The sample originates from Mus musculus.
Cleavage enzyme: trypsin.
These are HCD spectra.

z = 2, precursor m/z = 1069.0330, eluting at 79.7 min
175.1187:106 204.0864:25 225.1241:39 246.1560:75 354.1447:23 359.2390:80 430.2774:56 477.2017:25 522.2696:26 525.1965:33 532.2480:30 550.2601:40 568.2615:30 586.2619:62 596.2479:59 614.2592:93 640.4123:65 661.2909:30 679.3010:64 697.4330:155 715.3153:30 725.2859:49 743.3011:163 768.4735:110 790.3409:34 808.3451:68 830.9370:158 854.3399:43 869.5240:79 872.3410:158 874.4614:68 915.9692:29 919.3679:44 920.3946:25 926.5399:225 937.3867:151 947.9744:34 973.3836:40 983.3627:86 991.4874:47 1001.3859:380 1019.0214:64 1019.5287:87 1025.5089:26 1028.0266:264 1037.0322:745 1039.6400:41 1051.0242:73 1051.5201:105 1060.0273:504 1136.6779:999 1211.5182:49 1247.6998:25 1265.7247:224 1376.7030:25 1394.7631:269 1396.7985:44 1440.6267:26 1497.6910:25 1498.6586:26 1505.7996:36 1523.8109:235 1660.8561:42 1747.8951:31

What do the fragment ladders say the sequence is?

Precursor m/z 1069.0330 at 2+ works out to 2136.051 Da neutral mass.

y ladder from the C-terminus, baseline water + proton = 19.018:
y1 175.1187: +156.1009 = R
y2 246.1560: +71.0373 = A
y3 359.2390: +113.0830 = L/I
y4 430.2774: +71.0384 = A
y6 640.4123: +210.1349 = a gap (could be L/I + P, in either order)
y7 697.4330: +57.0207 = G
y8 768.4735: +71.0405 = A
y9 869.5240: +101.0505 = T
y10 926.5399: +57.0159 = G
y12 1136.6779: +210.1380 = a gap (could be L/I + P, in either order)
y13 1265.7247: +129.0468 = E
y14 1394.7631: +129.0384 = E
y15 1523.8109: +129.0478 = E
y16 1660.8561: +137.0452 = H
y17 1747.8951: +87.0390 = S
Difference between MH+ and the last y ion: 389.16 = a gap, not read here

The b ladder begins at 1.007 (a proton) and is read from the N-terminus:
b? 477.2017: +476.1944 = a gap, not read here
b? 614.2592: +137.0575 = H
b? 743.3011: +129.0419 = E
b? 872.3410: +129.0399 = E
b? 1001.3859: +129.0449 = E
b? 1211.5182: +210.1323 = a gap (could be L/I + P, in either order)
b? 1440.6267: +229.1085 = a gap (could be Q + T, in either order)

These steps get as far as {389.16}SHEEE{210.1323}GTAG{210.1349}ALAR, leaving the gaps open. Read L as L or I.

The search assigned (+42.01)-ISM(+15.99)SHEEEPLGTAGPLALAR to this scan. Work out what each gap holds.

389.16 Da is (+42.01)-ISM(+15.99), whose residues add up to 389.162.
210.1323 Da is PL, whose residues add up to 210.137.
210.1349 Da is PL, whose residues add up to 210.137.
Its calculated mass is 2136.052 Da, and the precursor gives 2136.051.

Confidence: fairly confident
Assignments:
- y1, 175.1187
- b2-H2O, 225.1241
- y2, 246.1560
- y3, 359.2390
- y4, 430.2774
- b4, 477.2017
- internal HEEE, 525.1965
- b5-CH4SO, 550.2601
- a5, 586.2619
- b5-H2O, 596.2479
- b5, 614.2592
- y6, 640.4123
- b6-CH4SO, 679.3010
- y7, 697.4330
- b6-H2O, 725.2859
- b6, 743.3011
- y8, 768.4735
- b7-CH4SO, 808.3451
- y16^2, 830.9370
- b7-H2O, 854.3399
- y9, 869.5240
- b7, 872.3410
- y17^2, 874.4614
- y18-CH4SO^2, 915.9692
- y10, 926.5399
- b8-CH4SO, 937.3867
- y18^2, 947.9744
- y19^2, 991.4874
- b8, 1001.3859
- precursor-CH4SO^2, 1037.0322
- precursor-H2O^2, 1060.0273
- y12, 1136.6779
- b10, 1211.5182
- y13-H2O, 1247.6998
- y13, 1265.7247
- y14, 1394.7631
- b13, 1440.6267
- y15-H2O, 1505.7996
- y15, 1523.8109
- y16, 1660.8561
- y17, 1747.8951